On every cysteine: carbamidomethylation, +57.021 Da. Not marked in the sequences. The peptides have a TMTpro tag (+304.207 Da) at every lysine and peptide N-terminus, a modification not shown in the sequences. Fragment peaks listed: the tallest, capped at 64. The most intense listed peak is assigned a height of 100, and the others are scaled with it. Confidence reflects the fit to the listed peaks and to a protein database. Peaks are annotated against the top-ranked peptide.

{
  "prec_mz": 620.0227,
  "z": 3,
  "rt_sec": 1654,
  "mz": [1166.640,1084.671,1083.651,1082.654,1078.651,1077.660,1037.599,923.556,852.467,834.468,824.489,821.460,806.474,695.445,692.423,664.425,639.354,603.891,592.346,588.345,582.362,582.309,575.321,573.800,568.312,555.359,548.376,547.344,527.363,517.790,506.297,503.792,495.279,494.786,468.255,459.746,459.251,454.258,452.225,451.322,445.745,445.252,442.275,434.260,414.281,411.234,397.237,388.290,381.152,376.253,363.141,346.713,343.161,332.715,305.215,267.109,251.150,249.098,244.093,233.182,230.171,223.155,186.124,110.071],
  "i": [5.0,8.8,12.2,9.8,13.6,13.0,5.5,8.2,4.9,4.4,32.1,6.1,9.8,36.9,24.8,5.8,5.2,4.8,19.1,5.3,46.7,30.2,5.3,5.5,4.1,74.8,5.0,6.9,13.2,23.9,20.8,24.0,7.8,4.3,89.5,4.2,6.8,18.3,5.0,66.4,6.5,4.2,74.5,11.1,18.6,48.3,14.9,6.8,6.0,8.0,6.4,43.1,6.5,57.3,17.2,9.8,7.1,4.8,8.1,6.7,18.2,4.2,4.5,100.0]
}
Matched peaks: 110.071 immonium H, 223.155 LH-CO internal, 244.093 EN internal, 249.098 HE-H2O internal, 251.150 LH internal, 267.109 HE internal, 305.215 tag ion, 343.161 ENV internal, 346.713 b3++, 363.141 HEN-H2O internal, 381.152 HEN internal, 411.234 b4++, 414.281 a1+, 442.275 b1+, 451.322 y1+, 459.251 b5-H2O++, 459.746 b5-NH3++, 468.255 b5++, 517.790 b6++, 527.363 a2+, 555.359 b2+, 573.800 b7-NH3++, 582.309 b7++, 582.362 y2+, 664.425 a3+, 692.423 b3+, 695.445 y3+, 806.474 y4-H2O+, 821.460 b4+, 824.489 y4+, 923.556 y5+, 1037.599 y6+, 1166.640 y7+
Candidate peptides:
* HLHENVELMK: 99%
Formula: C70[13C]14H138N18[15N]4O22S | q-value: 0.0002 | Organism: Homo sapiens | Neutral mass: 1857.046 Da | Residues the ladder does not order: none

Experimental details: Biological source: Homo sapiens. Sample details: material: cells. Peptides were produced with trypsin as the protease. Fragmentation: HCD.